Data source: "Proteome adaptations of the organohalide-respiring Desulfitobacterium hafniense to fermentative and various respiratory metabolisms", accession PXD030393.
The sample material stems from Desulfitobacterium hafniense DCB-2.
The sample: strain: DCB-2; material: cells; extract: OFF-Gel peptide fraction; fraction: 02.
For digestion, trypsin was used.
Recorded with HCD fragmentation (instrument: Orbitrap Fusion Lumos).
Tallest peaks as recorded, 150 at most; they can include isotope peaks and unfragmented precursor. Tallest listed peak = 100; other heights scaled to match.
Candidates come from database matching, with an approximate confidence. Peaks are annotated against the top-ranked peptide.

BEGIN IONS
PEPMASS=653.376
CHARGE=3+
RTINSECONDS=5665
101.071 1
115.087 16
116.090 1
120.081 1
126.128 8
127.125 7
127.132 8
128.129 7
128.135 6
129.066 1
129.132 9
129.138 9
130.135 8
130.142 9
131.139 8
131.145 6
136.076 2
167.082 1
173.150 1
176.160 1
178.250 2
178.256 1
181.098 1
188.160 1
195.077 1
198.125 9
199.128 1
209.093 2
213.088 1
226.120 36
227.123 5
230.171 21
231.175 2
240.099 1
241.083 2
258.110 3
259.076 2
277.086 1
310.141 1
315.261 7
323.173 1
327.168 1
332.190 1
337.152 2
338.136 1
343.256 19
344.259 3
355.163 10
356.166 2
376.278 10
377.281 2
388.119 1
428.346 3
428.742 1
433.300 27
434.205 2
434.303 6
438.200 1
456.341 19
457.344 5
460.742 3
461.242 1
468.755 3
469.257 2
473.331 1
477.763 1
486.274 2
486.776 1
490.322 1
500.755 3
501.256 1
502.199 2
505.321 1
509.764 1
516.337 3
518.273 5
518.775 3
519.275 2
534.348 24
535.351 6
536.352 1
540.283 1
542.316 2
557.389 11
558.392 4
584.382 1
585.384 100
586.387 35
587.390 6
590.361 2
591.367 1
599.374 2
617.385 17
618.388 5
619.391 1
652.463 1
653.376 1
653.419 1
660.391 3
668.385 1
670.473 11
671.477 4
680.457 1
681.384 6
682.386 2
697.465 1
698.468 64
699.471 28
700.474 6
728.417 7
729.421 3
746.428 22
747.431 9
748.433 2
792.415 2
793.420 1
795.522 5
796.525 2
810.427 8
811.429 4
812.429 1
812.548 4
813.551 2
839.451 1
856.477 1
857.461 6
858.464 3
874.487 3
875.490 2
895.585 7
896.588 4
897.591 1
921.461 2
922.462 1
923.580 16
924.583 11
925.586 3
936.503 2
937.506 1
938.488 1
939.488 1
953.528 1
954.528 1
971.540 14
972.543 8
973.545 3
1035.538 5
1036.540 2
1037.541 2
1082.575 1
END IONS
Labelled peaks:
b3: 585.384
b4: 698.468
PQ internal: 226.120
b3 isotope: 586.387
b4 isotope: 699.471
y2: 433.300
y3: 534.348
y5-64: 746.428
cleaved tag: 230.171
b1: 343.256
b2: 456.341
y4-64: 617.385
b6: 923.580
y7-64: 971.540
a4: 670.473
a3: 557.389
b6 isotope: 924.583
y1: 376.278
PQE internal: 355.163
PQ-28 internal: 198.125
y5-64 isotope: 747.431
reporter ion: 129.138
reporter ion: 129.132
reporter ion: 130.142
y7-64 isotope: 972.543
reporter ion: 130.135
reporter ion: 131.139
reporter ion: 126.128
y5: 810.427
reporter ion: 127.132
a6: 895.585
reporter ion: 127.125
a1: 315.261
reporter ion: 128.129
reporter ion: 128.135
b4 2nd isotope: 700.474
reporter ion: 131.145
y2 isotope: 434.303
y3 isotope: 535.351
y4: 681.384
b3 2nd isotope: 587.390
y4-64 isotope: 618.388
y7^2+: 518.273
b2 isotope: 457.344
b5: 795.522
PQ internal isotope: 227.123
y7: 1035.538
a4 isotope: 671.477
a6 isotope: 896.588
y5 isotope: 811.429
a3 isotope: 558.392
y7^2+ isotope: 518.775
y6-64: 874.487
y3-18: 516.337
b6 2nd isotope: 925.586
a2: 428.346
b1 isotope: 344.259
y7-64 2nd isotope: 973.545
y6-18^2+: 460.742
QE internal: 258.110
y4 isotope: 682.386
y5-18: 792.415
b5 isotope: 796.525
y7-64^2+: 486.274
y5-64 2nd isotope: 748.433
y7 isotope: 1036.540
cleaved tag isotope: 231.175
PQE internal isotope: 356.166
y6-17: 921.461
y7^2+ 2nd isotope: 519.275
EM[+15.9949]-18 internal: 259.076
y6-64 isotope: 875.490
PQE-18 internal: 337.152
y1 isotope: 377.281
PQEM[+15.9949] internal: 502.199
y7 2nd isotope: 1037.541
y6: 938.488
b4-18: 680.457
y5 2nd isotope: 812.429
y7-64^2+ isotope: 486.776
parent^3+: 653.376
y4-64 2nd isotope: 619.391
y7-17^2+: 509.764
imm. Q: 101.071
PQ-28 internal isotope: 199.128
y6-17 isotope: 922.462
EM[+15.9949] internal: 277.086
QE-18 internal: 240.099
PQP internal: 323.173
y3 2nd isotope: 536.352
a6 2nd isotope: 897.591
y6-18^2+ isotope: 461.242
y4-18^2+: 332.190
y5-18 isotope: 793.420
y6 isotope: 939.488
Proposed peptides:
* [+229.1629]-LLEIPQPQEM[+15.9949]TGK[+229.1629] (0.99)
Modified residues: a TMT 6/10/11-plex tag on the N-terminus, oxidation on M10 and a TMT 6/10/11-plex tag on K13
Monoisotopic mass: 1957.0960 Da
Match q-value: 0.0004
Protein match: 2,3-bisphosphoglycerate-independent phosphoglycerate mutase (gpmI, B8FXW0)
Location: 495-507